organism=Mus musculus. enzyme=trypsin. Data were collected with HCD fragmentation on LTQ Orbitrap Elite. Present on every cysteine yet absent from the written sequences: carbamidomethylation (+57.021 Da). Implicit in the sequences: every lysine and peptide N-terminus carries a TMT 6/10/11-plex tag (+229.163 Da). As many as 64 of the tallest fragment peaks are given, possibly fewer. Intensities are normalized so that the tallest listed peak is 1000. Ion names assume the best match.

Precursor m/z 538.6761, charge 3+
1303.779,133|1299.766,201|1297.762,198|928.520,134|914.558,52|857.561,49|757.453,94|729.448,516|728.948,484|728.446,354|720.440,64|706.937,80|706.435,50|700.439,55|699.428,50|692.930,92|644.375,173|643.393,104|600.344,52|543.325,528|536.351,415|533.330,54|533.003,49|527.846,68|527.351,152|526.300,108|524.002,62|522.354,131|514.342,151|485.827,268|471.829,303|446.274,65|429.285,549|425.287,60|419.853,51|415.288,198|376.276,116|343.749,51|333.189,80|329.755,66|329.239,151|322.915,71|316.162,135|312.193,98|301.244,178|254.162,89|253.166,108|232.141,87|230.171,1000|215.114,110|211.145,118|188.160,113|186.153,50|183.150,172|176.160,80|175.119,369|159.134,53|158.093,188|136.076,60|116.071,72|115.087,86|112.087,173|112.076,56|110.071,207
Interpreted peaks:
175.119  y(1) +R
232.141  y(2) +G
333.189  y(3) +T
446.274  y(4) +L
543.325  y(5) +P
644.375  y(6) +T
757.453  y(7) +L
928.520  y(9) +GN
643.393  y(10) 2+ +K
329.239  b(1) +V
343.749  b(2) 2+ +K
857.561  b(4) +GN
429.285  b(4) 2+
485.827  b(5) 2+ +L
536.351  b(6) 2+ +T
158.093  y(1)-NH3
215.114  y(2)-NH3
316.162  y(3)-NH3
526.300  y(5)-NH3
527.351  b(6)-H2O 2+
301.244  a(1)
533.003  p-NH3 3+
183.150  int. PL-CO
211.145  int. PL
312.193  int. LTP
415.288  int. KG
112.087  Imm-R-NH3
230.171  intact tag
Possible peptides:
#1 VKGNLTPLTGR	99%
Modifications: only the fixed ones
Chemical formula: C66[13C]8H130N18[15N]2O19
Mass error: +2.1 ppm
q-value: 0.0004
Source protein: Surfeit locus protein 6 (Surf6, P70279)
Location: 218-228
Measured neutral mass: 1613.006 Da
Residues whose order the peaks leave open: G3-N4